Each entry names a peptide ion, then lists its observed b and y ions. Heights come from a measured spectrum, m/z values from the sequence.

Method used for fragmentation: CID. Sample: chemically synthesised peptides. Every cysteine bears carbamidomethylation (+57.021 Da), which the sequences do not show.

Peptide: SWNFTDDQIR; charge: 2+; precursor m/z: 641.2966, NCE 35
MZ=274.119|INT=423 [b(2)]  MZ=288.203|INT=64 [y(2)]  MZ=323.661|INT=1 [y(5)++]  MZ=374.185|INT=1 [y(6)++]
MZ=388.162|INT=134 [b(3)]  MZ=416.262|INT=105 [y(3)]  MZ=447.719|INT=50 [y(7)++]  MZ=504.741|INT=103 [y(8)++]
MZ=531.289|INT=144 [y(4)]  MZ=535.230|INT=311 [b(4)]  MZ=597.781|INT=47 [y(9)++]  MZ=636.278|INT=1 [b(5)]
MZ=646.315|INT=72 [y(5)]  MZ=747.363|INT=823 [y(6)]  MZ=751.305|INT=47 [b(6)]  MZ=866.332|INT=36 [b(7)]
MZ=894.432|INT=536 [y(7)]  MZ=994.390|INT=36 [b(8)]  MZ=1008.474|INT=999 [y(8)]  MZ=1107.474|INT=193 [b(9)]
MZ=1194.554|INT=1 [y(9)]

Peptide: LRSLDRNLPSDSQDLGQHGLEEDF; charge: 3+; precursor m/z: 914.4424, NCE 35
MZ=270.192|INT=8 [b(2)]  MZ=281.113|INT=4 [y(2)]  MZ=357.224|INT=12 [b(3)]  MZ=371.222|INT=15 [b(6)++]
MZ=410.156|INT=9 [y(3)]  MZ=428.243|INT=31 [b(7)++]  MZ=484.785|INT=57 [b(8)++]  MZ=487.714|INT=14 [y(8)++]
MZ=516.225|INT=5 [y(9)++]  MZ=533.312|INT=8 [b(9)++]  MZ=539.198|INT=20 [y(4)]  MZ=576.828|INT=21 [b(10)++]
MZ=585.336|INT=219 [b(5)]  MZ=630.281|INT=13 [y(11)++]  MZ=634.341|INT=614 [b(11)++]  MZ=652.282|INT=32 [y(5)]
MZ=677.857|INT=9 [b(12)++]  MZ=694.310|INT=8 [y(12)++]  MZ=709.304|INT=29 [y(6)]  MZ=741.437|INT=45 [b(6)]
MZ=741.887|INT=45 [b(13)++]  MZ=795.339|INT=17 [y(14)++]  MZ=799.400|INT=999 [b(14)++]  MZ=838.855|INT=34 [y(15)++]
MZ=846.363|INT=198 [y(7)]  MZ=855.942|INT=190 [b(15)++]  MZ=884.453|INT=72 [b(16)++]  MZ=887.382|INT=31 [y(16)++]
MZ=948.482|INT=226 [b(17)++]  MZ=968.564|INT=7 [b(8)]  MZ=974.421|INT=3 [y(8)]  MZ=1017.012|INT=402 [b(18)++]
MZ=1031.443|INT=96 [y(9)]  MZ=1045.522|INT=81 [b(19)++]  MZ=1065.616|INT=10 [b(9)]  MZ=1078.996|INT=147 [y(19)++]
MZ=1102.064|INT=102 [b(20)++]  MZ=1144.527|INT=211 [y(10)]  MZ=1152.648|INT=5 [b(10)]  MZ=1166.586|INT=61 [b(21)++]
MZ=1193.051|INT=8 [y(21)++]  MZ=1236.567|INT=39 [y(22)++]  MZ=1259.554|INT=36 [y(11)]  MZ=1267.675|INT=29 [b(11)]
MZ=1288.620|INT=10 [b(23)++]  MZ=1314.618|INT=1 [y(23)++]  MZ=1354.707|INT=1 [b(12)]  MZ=1387.612|INT=11 [y(12)]
MZ=1474.645|INT=160 [y(13)]  MZ=1482.766|INT=1 [b(13)]  MZ=1589.671|INT=2 [y(14)]  MZ=1597.793|INT=5 [b(14)]
MZ=1676.703|INT=3 [y(15)]  MZ=1773.756|INT=16 [y(16)]  MZ=1886.840|INT=4 [y(17)]

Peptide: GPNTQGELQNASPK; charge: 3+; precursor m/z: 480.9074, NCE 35
MZ=147.113|INT=27 [y(1)]  MZ=155.081|INT=3 [b(2)]  MZ=166.102|INT=1 [y(3)++]  MZ=244.166|INT=139 [y(2)]
MZ=258.642|INT=62 [y(5)++]  MZ=269.124|INT=25 [b(3)]  MZ=322.672|INT=199 [y(6)++]  MZ=331.198|INT=334 [y(3)]
MZ=379.214|INT=365 [y(7)++]  MZ=402.235|INT=240 [y(4)]  MZ=472.246|INT=485 [y(9)++]  MZ=498.231|INT=122 [b(5)]
MZ=516.278|INT=999 [y(5)]  MZ=536.275|INT=8 [y(10)++]  MZ=643.820|INT=7 [y(12)++]  MZ=644.336|INT=389 [y(6)]
MZ=684.295|INT=26 [b(7)]  MZ=692.347|INT=1 [y(13)++]  MZ=757.420|INT=83 [y(7)]  MZ=797.379|INT=64 [b(8)]
MZ=1039.480|INT=1 [b(10)]

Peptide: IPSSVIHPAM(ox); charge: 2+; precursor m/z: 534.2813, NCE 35
MZ=166.053|INT=26 [y(1)]  MZ=211.144|INT=51 [b(2)]  MZ=237.090|INT=14 [y(2)]  MZ=292.647|INT=1 [y(5)++]
MZ=298.176|INT=12 [b(3)]  MZ=334.143|INT=191 [y(3)]  MZ=342.181|INT=4 [y(6)++]  MZ=367.713|INT=10 [b(7)++]
MZ=385.208|INT=9 [b(4)]  MZ=416.240|INT=5 [b(8)++]  MZ=429.213|INT=18 [y(8)++]  MZ=451.758|INT=60 [b(9)++]
MZ=471.202|INT=60 [y(4)]  MZ=477.739|INT=999 [y(9)++]  MZ=484.277|INT=59 [b(5)]  MZ=584.286|INT=99 [y(5)]
MZ=597.361|INT=29 [b(6)]  MZ=683.354|INT=37 [y(6)]  MZ=734.420|INT=133 [b(7)]  MZ=770.387|INT=51 [y(7)]
MZ=831.472|INT=2 [b(8)]  MZ=857.419|INT=158 [y(8)]  MZ=902.509|INT=29 [b(9)]  MZ=954.471|INT=45 [y(9)]

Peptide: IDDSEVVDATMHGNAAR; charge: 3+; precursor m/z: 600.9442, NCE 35
MZ=175.119|INT=1 [y(1)]  MZ=229.118|INT=58 [b(2)]  MZ=246.156|INT=1 [y(2)]  MZ=313.162|INT=11 [y(6)++]
MZ=317.193|INT=2 [y(3)]  MZ=344.145|INT=34 [b(3)]  MZ=378.682|INT=5 [y(7)++]  MZ=429.206|INT=28 [y(8)++]
MZ=431.177|INT=27 [b(4)]  MZ=431.236|INT=27 [y(4)]  MZ=464.725|INT=41 [y(9)++]  MZ=488.258|INT=19 [y(5)]
MZ=522.238|INT=95 [y(10)++]  MZ=560.220|INT=42 [b(5)]  MZ=571.772|INT=367 [y(11)++]  MZ=621.306|INT=371 [y(12)++]
MZ=625.316|INT=16 [y(6)]  MZ=657.288|INT=6 [b(12)++]  MZ=659.288|INT=42 [b(6)]  MZ=685.798|INT=190 [b(13)++]
MZ=685.828|INT=190 [y(13)++]  MZ=729.344|INT=224 [y(14)++]  MZ=742.820|INT=1 [b(14)++]  MZ=756.357|INT=6 [y(7)]
MZ=758.357|INT=14 [b(7)]  MZ=778.338|INT=67 [b(15)++]  MZ=786.857|INT=999 [y(15)++]  MZ=844.371|INT=485 [y(16)++]
MZ=857.405|INT=5 [y(8)]  MZ=873.384|INT=10 [b(8)]  MZ=928.442|INT=6 [y(9)]  MZ=944.421|INT=4 [b(9)]
MZ=1043.469|INT=4 [y(10)]  MZ=1045.468|INT=2 [b(10)]  MZ=1142.537|INT=2 [y(11)]  MZ=1176.509|INT=1 [b(11)]
MZ=1241.606|INT=1 [y(12)]

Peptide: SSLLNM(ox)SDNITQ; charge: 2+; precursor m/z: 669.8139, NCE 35
MZ=248.124|INT=452 [y(2)]  MZ=288.155|INT=109 [b(3)]  MZ=361.208|INT=50 [y(3)]  MZ=401.239|INT=248 [b(4)]
MZ=475.251|INT=79 [y(4)]  MZ=515.282|INT=92 [b(5)]  MZ=590.278|INT=76 [y(5)]  MZ=662.318|INT=22 [b(6)]
MZ=677.310|INT=201 [y(6)]  MZ=749.350|INT=71 [b(7)]  MZ=824.345|INT=180 [y(7)]  MZ=864.377|INT=135 [b(8)]
MZ=938.388|INT=753 [y(8)]  MZ=978.420|INT=107 [b(9)]  MZ=1051.472|INT=95 [y(9)]  MZ=1091.504|INT=999 [b(10)]
MZ=1164.557|INT=4 [y(10)]  MZ=1192.551|INT=649 [b(11)]

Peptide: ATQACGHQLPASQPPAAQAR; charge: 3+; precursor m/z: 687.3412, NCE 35
MZ=246.156|INT=15 [y(2)]  MZ=258.648|INT=8 [y(5)++]  MZ=301.151|INT=16 [b(3)]  MZ=307.174|INT=42 [y(6)++]
MZ=355.701|INT=461 [y(7)++]  MZ=372.188|INT=22 [b(4)]  MZ=374.215|INT=31 [y(3)]  MZ=419.730|INT=28 [y(8)++]
MZ=445.252|INT=41 [y(4)]  MZ=463.246|INT=10 [y(9)++]  MZ=484.224|INT=47 [b(9)++]  MZ=498.765|INT=33 [y(10)++]
MZ=516.289|INT=55 [y(5)]  MZ=532.218|INT=16 [b(5)]  MZ=547.291|INT=177 [y(11)++]  MZ=568.269|INT=165 [b(11)++]
MZ=589.240|INT=40 [b(6)]  MZ=603.833|INT=80 [y(12)++]  MZ=611.785|INT=101 [b(12)++]  MZ=613.342|INT=195 [y(6)]
MZ=675.815|INT=777 [b(13)++]  MZ=710.394|INT=999 [y(7)]  MZ=724.341|INT=140 [b(14)++]  MZ=726.299|INT=26 [b(7)]
MZ=736.392|INT=20 [y(14)++]  MZ=764.903|INT=46 [y(15)++]  MZ=772.867|INT=21 [b(15)++]  MZ=808.386|INT=51 [b(16)++]
MZ=838.453|INT=53 [y(8)]  MZ=844.918|INT=67 [y(16)++]  MZ=854.357|INT=36 [b(8)]  MZ=907.934|INT=29 [b(18)++]
MZ=925.485|INT=35 [y(9)]  MZ=943.452|INT=30 [b(19)++]  MZ=944.466|INT=32 [y(18)++]  MZ=967.441|INT=273 [b(9)]
MZ=996.522|INT=17 [y(10)]  MZ=1064.494|INT=2 [b(10)]  MZ=1093.575|INT=23 [y(11)]  MZ=1135.531|INT=44 [b(11)]
MZ=1206.659|INT=7 [y(12)]  MZ=1222.563|INT=23 [b(12)]  MZ=1334.718|INT=2 [y(13)]  MZ=1350.622|INT=117 [b(13)]

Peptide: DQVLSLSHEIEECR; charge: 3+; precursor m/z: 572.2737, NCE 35
MZ=168.078|INT=2 [y(2)++]  MZ=175.119|INT=9 [y(1)]  MZ=244.093|INT=172 [b(2)]  MZ=297.121|INT=17 [y(4)++]
MZ=335.150|INT=14 [y(2)]  MZ=343.161|INT=118 [b(3)]  MZ=353.663|INT=6 [y(5)++]  MZ=418.184|INT=7 [y(6)++]
MZ=456.245|INT=60 [b(4)]  MZ=464.192|INT=28 [y(3)]  MZ=486.714|INT=57 [y(7)++]  MZ=505.251|INT=66 [b(9)++]
MZ=530.230|INT=90 [y(8)++]  MZ=543.277|INT=49 [b(5)]  MZ=561.793|INT=68 [b(10)++]  MZ=586.772|INT=74 [y(9)++]
MZ=593.235|INT=120 [y(4)]  MZ=626.314|INT=35 [b(11)++]  MZ=630.288|INT=341 [y(10)++]  MZ=656.361|INT=21 [b(6)]
MZ=686.830|INT=791 [y(11)++]  MZ=706.319|INT=22 [y(5)]  MZ=736.364|INT=999 [y(12)++]  MZ=743.393|INT=26 [b(7)]
MZ=800.393|INT=7 [y(13)++]  MZ=835.361|INT=5 [y(6)]  MZ=880.452|INT=1 [b(8)]  MZ=972.420|INT=1 [y(7)]
MZ=1009.495|INT=19 [b(9)]  MZ=1122.579|INT=9 [b(10)]

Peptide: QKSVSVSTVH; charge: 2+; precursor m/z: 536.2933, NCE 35
MZ=156.077|INT=114 [y(1)]  MZ=255.145|INT=27 [y(2)]  MZ=257.161|INT=22 [b(2)]  MZ=315.166|INT=6 [y(6)++]
MZ=315.184|INT=6 [b(6)++]  MZ=344.193|INT=28 [b(3)]  MZ=356.193|INT=142 [y(3)]  MZ=408.217|INT=114 [y(8)++]
MZ=409.224|INT=25 [b(8)++]  MZ=443.225|INT=450 [y(4)]  MZ=443.261|INT=450 [b(4)]  MZ=458.759|INT=91 [b(9)++]
MZ=472.264|INT=53 [y(9)++]  MZ=530.293|INT=24 [b(5)]  MZ=542.293|INT=72 [y(5)]  MZ=629.325|INT=999 [y(6)]
MZ=629.362|INT=999 [b(6)]  MZ=716.394|INT=20 [b(7)]  MZ=728.394|INT=92 [y(7)]  MZ=815.426|INT=548 [y(8)]
MZ=817.441|INT=23 [b(8)]  MZ=916.510|INT=205 [b(9)]  MZ=943.521|INT=4 [y(9)]